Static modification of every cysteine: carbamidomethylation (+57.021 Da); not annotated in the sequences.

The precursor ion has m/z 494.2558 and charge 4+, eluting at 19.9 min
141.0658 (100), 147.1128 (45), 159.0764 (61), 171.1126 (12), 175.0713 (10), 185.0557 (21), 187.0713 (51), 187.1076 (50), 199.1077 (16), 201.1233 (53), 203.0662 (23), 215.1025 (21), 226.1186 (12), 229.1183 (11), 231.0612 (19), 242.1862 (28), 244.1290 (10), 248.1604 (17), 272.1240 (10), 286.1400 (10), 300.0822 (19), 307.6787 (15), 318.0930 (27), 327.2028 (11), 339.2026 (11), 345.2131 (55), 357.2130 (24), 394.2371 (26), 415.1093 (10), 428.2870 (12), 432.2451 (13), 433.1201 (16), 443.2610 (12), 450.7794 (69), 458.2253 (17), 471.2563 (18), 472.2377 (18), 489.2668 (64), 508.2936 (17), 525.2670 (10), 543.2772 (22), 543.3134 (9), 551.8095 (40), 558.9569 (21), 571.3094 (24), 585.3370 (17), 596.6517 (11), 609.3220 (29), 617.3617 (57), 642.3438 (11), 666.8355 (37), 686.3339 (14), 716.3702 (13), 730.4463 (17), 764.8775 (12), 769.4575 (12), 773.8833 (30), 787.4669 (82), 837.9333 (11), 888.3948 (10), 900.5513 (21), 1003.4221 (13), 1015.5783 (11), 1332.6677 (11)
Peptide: ADLKDVDDSDLGLKGSPTK
Estimated confidence: very strong, 99%
Calculated monoisotopic mass: 1972.9953 Da | Mass error: -0.6 ppm | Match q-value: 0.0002 | Source protein: Electron transfer flavoprotein small subunit (carD, C7G574) | Protein positions: 205-223 | Protein's organism: Roseburia intestinalis
Interpreted peaks:
- 147.1128: y1
- 248.1604: y2
- 345.2131: y3
- 432.2451: y4
- 489.2668: y5
- 617.3617: y6
- 730.4463: y7
- 787.4669: y8
- 394.2371: y8 2+
- 900.5513: y9
- 450.7794: y9 2+
- 1015.5783: y10
- 508.2936: y10 2+
- 551.8095: y11 2+
- 609.3220: y12 2+
- 1332.6677: y13
- 666.8355: y13 2+
- 716.3702: y14 2+
- 773.8833: y15 2+
- 837.9333: y16 2+
- 558.9569: y16 3+
- 596.6517: y17 3+
- 187.0713: b2
- 543.2772: b5
- 642.3438: b6
- 327.2028: y3-H2O
- 471.2563: y5-H2O
- 472.2377: y5-NH3
- 357.2130: y7-NH3 2+
- 769.4575: y8-H2O
- 764.8775: y15-H2O 2+
- 525.2670: b5-H2O
- 159.0764: a2
- 171.1126: int LG
- 175.0713: int DS-CO
- 185.0557: int DS-H2O
- 187.1076: int DV-CO
- 199.1077: int PT
- 201.1233: int DL-CO
- 203.0662: int DS
- 215.1025: int DV
- 229.1183: int DL
- 231.0612: int DD
- 242.1862: int LK
- 244.1290: int KD
- 286.1400: int DLG
- 300.0822: int DDS-H2O
- 318.0930: int DDS
- 433.1201: int DDSD
- 458.2253: int KDVD

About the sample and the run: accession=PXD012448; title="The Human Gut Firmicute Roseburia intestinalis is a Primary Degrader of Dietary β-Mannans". Sample species: Roseburia intestinalis L1-82. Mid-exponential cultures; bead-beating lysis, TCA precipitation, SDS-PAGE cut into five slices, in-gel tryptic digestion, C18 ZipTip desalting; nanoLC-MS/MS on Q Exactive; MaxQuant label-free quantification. Conditions of this sample: strain: L1-82; genome: PRJNA30005; medium: YCFA with 0.5% acetylated galactoglucomannan; time: mid-exponential phase. Peptides were generated by digestion with trypsin. Acquisition details: instrument Q Exactive, fragmentation HCD.